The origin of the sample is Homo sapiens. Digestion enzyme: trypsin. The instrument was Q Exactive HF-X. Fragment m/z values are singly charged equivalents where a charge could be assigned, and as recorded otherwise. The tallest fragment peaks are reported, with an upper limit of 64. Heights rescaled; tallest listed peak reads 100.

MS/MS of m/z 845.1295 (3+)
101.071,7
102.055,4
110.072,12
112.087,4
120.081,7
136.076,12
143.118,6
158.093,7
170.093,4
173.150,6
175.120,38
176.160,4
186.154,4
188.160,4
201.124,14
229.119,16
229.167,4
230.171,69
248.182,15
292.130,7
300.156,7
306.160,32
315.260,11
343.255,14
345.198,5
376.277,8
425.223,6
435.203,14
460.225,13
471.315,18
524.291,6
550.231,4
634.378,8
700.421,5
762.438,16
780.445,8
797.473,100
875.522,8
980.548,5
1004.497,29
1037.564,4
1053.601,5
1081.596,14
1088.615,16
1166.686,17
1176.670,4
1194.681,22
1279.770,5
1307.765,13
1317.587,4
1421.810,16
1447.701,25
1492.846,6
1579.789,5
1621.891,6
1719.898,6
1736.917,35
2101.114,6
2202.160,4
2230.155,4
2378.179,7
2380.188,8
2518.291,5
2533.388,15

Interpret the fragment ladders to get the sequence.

The precursor sits at m/z 845.1295 with charge 3+, so the neutral mass is 2532.367 Da.

In the y series, reading runs from the C-terminus and begins at water plus a proton (19.018):
y1 175.120: +156.102 = R
y 700.421: +525.301 = an unread stretch
y 797.473: +97.052 = P
Last y ion to MH+: 1735.90 = an unread stretch

b ladder from the N-terminus, baseline proton = 1.007:
b1 345.198: +344.191 = D with the terminal +229.16
b2 460.225: +115.027 = D
b4 980.548: +520.323 = perhaps K(+229.16) + Y (order unknown)
b5 1081.596: +101.048 = T
b6 1194.681: +113.085 = L/I
b7 1307.765: +113.084 = L/I
b8 1421.810: +114.045 = N
b9 1492.846: +71.036 = A
b10 1621.891: +129.045 = E
b11 1736.917: +115.026 = D

Sequence with mass gaps: [TMT6plex]-DD<520.323>TLLNAEDP<525.301>R. Mass does not tell L from I, so L stands for either.

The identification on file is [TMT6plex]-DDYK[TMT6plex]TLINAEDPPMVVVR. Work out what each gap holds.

520.323: YK[TMT6plex], 520.321 by calculation
525.301: PMVVV, 525.298 by calculation
Whole peptide: calculated 2532.366 Da, measured 2532.367.

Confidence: 0.99
Labelled peaks: {"175.120": "y1", "700.421": "y6", "797.473": "y7", "345.198": "b1", "460.225": "b2", "980.548": "b4", "1081.596": "b5", "1194.681": "b6", "1307.765": "b7", "1421.810": "b8", "1492.846": "b9", "1621.891": "b10", "1736.917": "b11", "158.093": "y1-NH3", "780.445": "y7-NH3", "1176.670": "b6-H2O", "1719.898": "b11-NH3", "1053.601": "a5", "1166.686": "a6", "1279.770": "a7", "2533.388": "p", "425.223": "int PPMV", "524.291": "int PPMVV", "102.055": "E immonium", "112.087": "R-NH3 immonium", "136.076": "Y immonium", "230.171": "tag ion"}